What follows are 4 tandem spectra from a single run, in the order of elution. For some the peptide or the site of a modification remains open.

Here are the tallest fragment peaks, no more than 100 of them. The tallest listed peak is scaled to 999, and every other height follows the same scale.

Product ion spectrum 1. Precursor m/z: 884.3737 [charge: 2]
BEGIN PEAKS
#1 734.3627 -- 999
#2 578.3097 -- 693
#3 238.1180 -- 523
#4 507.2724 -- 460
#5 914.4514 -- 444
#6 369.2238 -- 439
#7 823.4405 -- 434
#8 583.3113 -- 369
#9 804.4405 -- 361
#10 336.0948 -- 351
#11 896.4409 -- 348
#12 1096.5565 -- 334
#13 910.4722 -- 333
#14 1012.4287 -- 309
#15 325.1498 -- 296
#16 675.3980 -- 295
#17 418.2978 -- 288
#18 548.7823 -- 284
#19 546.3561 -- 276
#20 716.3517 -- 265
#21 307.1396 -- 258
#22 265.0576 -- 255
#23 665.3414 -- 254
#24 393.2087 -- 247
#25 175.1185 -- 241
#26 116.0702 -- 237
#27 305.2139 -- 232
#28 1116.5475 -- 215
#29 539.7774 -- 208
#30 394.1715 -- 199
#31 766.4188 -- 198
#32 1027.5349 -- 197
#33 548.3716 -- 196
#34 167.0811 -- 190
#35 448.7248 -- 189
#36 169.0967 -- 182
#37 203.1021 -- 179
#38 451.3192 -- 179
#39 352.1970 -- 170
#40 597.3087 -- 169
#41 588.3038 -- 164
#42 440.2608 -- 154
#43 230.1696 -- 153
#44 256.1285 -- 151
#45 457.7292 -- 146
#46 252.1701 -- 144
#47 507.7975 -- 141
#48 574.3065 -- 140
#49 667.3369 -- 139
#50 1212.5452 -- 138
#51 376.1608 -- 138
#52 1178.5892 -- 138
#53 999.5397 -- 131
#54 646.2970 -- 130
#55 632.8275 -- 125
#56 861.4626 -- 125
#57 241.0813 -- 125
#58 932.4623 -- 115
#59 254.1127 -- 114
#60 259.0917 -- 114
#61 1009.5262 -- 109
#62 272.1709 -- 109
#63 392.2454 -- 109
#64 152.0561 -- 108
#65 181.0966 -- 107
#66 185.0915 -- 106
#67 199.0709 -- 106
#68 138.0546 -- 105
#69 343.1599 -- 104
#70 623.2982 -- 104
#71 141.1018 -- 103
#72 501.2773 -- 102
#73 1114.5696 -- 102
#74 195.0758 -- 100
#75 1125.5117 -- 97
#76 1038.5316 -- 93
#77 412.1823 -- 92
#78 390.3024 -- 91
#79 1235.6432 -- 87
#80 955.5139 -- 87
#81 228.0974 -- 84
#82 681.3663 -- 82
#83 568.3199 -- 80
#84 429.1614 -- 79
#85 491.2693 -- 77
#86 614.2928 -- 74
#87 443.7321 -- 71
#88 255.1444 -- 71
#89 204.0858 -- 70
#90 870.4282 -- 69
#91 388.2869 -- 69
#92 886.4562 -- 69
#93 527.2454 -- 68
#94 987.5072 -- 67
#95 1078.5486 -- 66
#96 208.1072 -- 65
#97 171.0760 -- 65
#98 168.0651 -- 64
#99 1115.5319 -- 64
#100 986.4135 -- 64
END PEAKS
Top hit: (+304.21)-SDASS(+79.97)PTIS(+79.97)PASSP (0.95)
Monoisotopic mass: 1766.7337 Da
Mass error: -0.5 ppm
Fragment matches: 116.0702 is y1; 203.1021 is y2; 392.2454 is b1; 507.2724 is b2; 578.3097 is b3; 665.3414 is b4; 185.0915 is y2-H2O; 343.1599 is y4-H2O; 527.2454 is y6-H3PO4; 734.3627 is b5-H3PO4; 932.4623 is b7-H3PO4; 1012.4287 is b7-H2O; 1125.5117 is b8-H2O; 1212.5452 is b9-H3PO4; 238.1180 is int(PAS-H2O); 256.1285 is int(PAS); 336.0948 is int(S(+79.97)PA); 305.2139 is tag ion

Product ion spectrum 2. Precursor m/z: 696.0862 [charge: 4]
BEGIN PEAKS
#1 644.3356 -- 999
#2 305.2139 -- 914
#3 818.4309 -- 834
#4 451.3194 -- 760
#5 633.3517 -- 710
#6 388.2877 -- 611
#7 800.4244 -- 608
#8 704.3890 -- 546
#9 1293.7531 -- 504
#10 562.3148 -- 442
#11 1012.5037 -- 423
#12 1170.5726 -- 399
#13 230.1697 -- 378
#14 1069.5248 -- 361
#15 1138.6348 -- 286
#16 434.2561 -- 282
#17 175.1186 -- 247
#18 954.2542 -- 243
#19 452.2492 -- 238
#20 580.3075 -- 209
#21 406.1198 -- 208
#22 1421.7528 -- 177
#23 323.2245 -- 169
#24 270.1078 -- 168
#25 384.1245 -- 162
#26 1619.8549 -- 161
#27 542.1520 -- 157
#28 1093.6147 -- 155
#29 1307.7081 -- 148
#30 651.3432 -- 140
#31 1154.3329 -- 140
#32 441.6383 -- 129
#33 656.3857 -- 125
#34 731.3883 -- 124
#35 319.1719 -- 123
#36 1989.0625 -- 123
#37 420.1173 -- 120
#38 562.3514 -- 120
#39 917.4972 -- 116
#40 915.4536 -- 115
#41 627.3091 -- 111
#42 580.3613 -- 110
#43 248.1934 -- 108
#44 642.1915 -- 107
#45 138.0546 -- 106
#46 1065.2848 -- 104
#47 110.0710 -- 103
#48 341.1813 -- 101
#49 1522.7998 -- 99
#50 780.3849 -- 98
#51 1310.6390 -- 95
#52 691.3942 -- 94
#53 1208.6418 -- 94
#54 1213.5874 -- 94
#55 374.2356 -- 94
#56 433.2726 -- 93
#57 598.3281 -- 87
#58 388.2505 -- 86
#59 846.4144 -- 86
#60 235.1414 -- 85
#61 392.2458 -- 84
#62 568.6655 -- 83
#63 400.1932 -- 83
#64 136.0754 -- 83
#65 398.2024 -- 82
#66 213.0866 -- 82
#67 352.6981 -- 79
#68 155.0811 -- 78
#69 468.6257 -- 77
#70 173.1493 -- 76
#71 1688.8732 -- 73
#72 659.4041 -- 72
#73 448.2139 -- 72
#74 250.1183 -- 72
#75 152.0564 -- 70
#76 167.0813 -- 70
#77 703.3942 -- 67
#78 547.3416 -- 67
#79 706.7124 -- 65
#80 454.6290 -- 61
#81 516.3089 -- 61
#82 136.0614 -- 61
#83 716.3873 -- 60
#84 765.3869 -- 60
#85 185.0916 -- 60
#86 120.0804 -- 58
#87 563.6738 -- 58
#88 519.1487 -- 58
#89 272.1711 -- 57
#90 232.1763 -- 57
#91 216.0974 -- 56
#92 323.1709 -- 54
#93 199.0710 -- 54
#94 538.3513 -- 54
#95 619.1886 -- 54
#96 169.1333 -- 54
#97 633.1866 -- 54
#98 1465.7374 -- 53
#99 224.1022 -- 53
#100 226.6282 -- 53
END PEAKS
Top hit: (+304.21)-M(+15.99)QAESQS(+79.97)PTNVDLEDK(+304.21)ER (0.60); (+304.21)-M(+15.99)QAES(+79.97)QSPTNVDLEDK(+304.21)ER (0.25)
Fragment matches (top candidate): 175.1186 is y1; 1093.6147 is y6; 1208.6418 is y7; 1307.7081 is y8; 1421.7528 is y9; 1522.7998 is y10; 1619.8549 is y11; 452.2492 is b1; 580.3075 is b2; 651.3432 is b3; 780.3849 is b4; 1688.8732 is y12-H3PO4; 516.3089 is b2-CH4SO; 716.3873 is b4-CH4SO; 305.2139 is tag ion

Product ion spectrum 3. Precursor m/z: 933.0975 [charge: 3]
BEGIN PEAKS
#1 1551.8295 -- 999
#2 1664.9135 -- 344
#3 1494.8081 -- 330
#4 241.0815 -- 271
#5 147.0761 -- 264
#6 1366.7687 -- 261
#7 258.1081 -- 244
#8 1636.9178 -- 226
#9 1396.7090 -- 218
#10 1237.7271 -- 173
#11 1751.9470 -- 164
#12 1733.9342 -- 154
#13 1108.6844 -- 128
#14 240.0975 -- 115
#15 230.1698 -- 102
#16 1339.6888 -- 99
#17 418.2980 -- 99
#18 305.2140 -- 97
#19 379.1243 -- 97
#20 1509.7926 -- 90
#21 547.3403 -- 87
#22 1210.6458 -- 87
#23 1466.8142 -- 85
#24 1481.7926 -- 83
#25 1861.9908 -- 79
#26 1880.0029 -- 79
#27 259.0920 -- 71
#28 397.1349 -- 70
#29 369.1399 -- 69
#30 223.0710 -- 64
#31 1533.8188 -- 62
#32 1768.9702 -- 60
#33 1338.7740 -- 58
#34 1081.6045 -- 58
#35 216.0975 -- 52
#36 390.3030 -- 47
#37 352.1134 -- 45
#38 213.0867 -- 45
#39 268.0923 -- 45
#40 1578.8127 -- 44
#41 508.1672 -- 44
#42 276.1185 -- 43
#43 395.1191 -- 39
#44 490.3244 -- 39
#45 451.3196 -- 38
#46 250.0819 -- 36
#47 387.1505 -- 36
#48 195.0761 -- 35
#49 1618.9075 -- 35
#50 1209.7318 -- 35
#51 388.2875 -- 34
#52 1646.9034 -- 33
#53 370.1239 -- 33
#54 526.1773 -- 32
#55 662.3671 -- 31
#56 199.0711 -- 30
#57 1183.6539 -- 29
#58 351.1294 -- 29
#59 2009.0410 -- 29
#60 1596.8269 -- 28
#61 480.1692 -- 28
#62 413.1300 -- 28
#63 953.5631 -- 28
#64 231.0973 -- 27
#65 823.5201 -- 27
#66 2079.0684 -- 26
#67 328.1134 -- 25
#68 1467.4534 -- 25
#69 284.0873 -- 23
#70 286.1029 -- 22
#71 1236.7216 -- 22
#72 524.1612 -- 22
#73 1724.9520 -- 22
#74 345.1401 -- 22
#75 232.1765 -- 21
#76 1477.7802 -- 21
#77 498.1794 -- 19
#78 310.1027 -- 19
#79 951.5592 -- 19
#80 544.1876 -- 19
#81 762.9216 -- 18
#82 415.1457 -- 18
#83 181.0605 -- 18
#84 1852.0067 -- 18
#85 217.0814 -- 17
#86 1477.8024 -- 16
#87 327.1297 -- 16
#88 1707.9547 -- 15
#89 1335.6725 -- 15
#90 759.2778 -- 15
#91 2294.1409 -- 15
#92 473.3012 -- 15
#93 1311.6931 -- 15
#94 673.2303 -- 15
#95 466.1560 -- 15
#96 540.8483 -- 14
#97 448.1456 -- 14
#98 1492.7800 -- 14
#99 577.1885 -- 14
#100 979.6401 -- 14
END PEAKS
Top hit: (+304.21)-LEK(+304.21)EEEEGISQES(+79.97)SEEEQ (0.40); (+304.21)-LEK(+304.21)EEEEGIS(+79.97)QESSEEEQ (0.35); (+304.21)-LEK(+304.21)EEEEGISQESS(+79.97)EEEQ (0.25)
Fragment matches (top candidate): 147.0761 is y1; 276.1185 is y2; 418.2980 is b1; 547.3403 is b2; 979.6401 is b3; 490.3244 is b3 2+; 1108.6844 is b4; 1237.7271 is b5; 1366.7687 is b6; 258.1081 is y2-H2O; 259.0920 is y2-NH3; 387.1505 is y3-H2O; 1477.8024 is b7-H2O; 2079.0684 is b13-H3PO4; 390.3030 is a1; 1209.7318 is a5; 1338.7740 is a6; 327.1297 is int(SQE-H2O); 345.1401 is int(SQE); 305.2140 is tag ion

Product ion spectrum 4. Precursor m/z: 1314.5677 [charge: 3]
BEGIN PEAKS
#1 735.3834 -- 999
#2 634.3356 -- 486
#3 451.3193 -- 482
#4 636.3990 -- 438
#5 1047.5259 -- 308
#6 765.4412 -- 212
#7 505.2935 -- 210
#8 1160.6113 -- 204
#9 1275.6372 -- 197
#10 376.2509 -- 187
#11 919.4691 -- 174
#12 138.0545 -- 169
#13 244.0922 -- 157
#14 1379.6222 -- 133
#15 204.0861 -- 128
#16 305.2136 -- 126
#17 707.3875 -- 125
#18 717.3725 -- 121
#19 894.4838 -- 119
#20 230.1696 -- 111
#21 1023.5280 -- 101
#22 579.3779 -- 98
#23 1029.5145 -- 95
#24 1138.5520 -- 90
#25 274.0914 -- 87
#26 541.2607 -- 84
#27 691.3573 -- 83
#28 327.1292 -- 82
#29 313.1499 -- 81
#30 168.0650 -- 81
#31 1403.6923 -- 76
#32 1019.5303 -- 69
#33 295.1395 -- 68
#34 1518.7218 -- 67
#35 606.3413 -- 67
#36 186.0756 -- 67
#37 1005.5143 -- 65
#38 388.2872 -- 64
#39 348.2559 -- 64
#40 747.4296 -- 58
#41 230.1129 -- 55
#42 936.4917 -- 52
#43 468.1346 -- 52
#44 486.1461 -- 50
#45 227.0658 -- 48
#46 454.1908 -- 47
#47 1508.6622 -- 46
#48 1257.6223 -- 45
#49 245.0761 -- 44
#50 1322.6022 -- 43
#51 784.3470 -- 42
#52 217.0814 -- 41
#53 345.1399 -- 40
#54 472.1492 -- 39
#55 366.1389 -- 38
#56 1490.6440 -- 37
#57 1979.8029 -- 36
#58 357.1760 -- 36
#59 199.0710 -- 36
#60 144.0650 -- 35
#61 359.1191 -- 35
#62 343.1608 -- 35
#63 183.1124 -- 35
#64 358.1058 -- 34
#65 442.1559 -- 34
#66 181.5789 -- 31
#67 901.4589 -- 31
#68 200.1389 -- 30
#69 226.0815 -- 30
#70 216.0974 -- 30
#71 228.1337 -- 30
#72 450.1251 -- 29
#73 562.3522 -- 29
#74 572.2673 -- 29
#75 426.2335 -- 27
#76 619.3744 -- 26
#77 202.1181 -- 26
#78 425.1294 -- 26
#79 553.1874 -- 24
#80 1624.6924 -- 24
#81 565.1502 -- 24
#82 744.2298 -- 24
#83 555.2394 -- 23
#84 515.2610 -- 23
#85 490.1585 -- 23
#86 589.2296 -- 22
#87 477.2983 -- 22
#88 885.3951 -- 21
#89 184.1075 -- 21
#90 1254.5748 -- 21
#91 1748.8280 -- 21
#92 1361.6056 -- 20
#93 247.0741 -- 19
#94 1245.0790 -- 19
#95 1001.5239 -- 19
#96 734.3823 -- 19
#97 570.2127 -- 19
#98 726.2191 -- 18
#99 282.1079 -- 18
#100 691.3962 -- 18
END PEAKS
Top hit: (+304.21)-AEETPSQLDQDTQVQDMDEGS(+79.97)DDEEEGQK(+304.21) (0.99)
Monoisotopic mass: 3940.6814 Da
Mass error: -0.0 ppm
Fragment matches: 451.3193 is y1; 579.3779 is y2; 636.3990 is y3; 765.4412 is y4; 894.4838 is y5; 1023.5280 is y6; 1138.5520 is y7; 376.2509 is b1; 505.2935 is b2; 634.3356 is b3; 735.3834 is b4; 919.4691 is b6; 1047.5259 is b7; 1160.6113 is b8; 1275.6372 is b9; 1403.6923 is b10; 1518.7218 is b11; 562.3522 is y2-NH3; 619.3744 is y3-NH3; 747.4296 is y4-H2O; 1005.5143 is y6-H2O; 1322.6022 is y9-H3PO4; 1379.6222 is y10-H3PO4; 1508.6622 is y11-H3PO4; 717.3725 is b4-H2O; 901.4589 is b6-H2O; 1029.5145 is b7-H2O; 1257.6223 is b9-H2O; 348.2559 is a1; 477.2983 is a2; 606.3413 is a3; 707.3875 is a4; 1019.5303 is a7; 199.0710 is int(DT-H2O); 200.1389 is int(QV-CO); 202.1181 is int(TQ-CO); 216.0974 is int(SQ); 217.0814 is int(DT); 227.0658 is int(DE-H2O); 228.1337 is int(QV); 230.1129 is int(TQ); 244.0922 is int(DQ); 245.0761 is int(DE); 247.0741 is int(DM); 295.1395 is int(PSQ-H2O); 313.1499 is int(PSQ); 327.1292 is int(QDT-H2O); 343.1608 is int(VQD); 345.1399 is int(QDT); 357.1760 is int(QLD); 359.1191 is int(DQD); 426.2335 is int(PSQL); 490.1585 is int(QDMD); 541.2607 is int(PSQLD); 305.2136 is tag ion

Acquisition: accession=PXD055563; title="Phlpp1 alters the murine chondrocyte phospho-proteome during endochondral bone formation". Sample species: Mus musculus. Conditions of this sample: material: chondrocytes; extract: phosphopeptide enriched (Fe-NTA); fraction: 11. The protease here was trypsin. Instrument = Orbitrap Fusion Lumos.